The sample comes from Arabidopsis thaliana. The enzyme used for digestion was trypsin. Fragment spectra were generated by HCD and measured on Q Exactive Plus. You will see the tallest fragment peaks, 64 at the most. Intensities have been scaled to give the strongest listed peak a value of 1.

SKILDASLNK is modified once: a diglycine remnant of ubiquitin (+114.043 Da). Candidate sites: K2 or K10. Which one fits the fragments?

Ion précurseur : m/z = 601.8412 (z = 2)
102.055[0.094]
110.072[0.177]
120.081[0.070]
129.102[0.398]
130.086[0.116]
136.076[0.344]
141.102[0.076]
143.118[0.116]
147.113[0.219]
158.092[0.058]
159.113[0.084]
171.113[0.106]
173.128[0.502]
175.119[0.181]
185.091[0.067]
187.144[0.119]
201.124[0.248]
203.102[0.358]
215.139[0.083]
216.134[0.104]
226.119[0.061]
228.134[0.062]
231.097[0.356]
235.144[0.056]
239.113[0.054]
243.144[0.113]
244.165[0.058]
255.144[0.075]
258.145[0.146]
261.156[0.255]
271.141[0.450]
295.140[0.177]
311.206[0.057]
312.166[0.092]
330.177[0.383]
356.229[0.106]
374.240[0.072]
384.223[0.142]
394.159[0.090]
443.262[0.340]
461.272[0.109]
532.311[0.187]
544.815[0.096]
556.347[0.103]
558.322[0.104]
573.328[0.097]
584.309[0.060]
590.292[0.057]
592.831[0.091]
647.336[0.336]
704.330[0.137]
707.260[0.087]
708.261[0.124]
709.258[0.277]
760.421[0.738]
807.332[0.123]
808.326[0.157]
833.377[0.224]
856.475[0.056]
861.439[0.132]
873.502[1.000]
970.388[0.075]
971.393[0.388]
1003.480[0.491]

The site that agrees with b2 at 330.177, y7 at 760.421 and y8 at 873.502 is K2 and not K10. The modification is on K2: SK[+114.0429]ILDASLNK.

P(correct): 99%
Fragment matches:
129.10 → y1-H2O
130.09 → y1-NH3
147.11 → y1
243.14 → y2-H2O
258.15 → y5-NH3++
261.16 → y2
312.17 → b2-H2O
330.18 → b2
356.23 → y3-H2O
374.24 → y3
443.26 → b3
461.27 → y4
532.31 → y5
556.35 → b4
558.32 → y9++
592.83 → prec-H2O++
647.34 → y6
760.42 → y7
856.48 → y8-NH3
873.50 → y8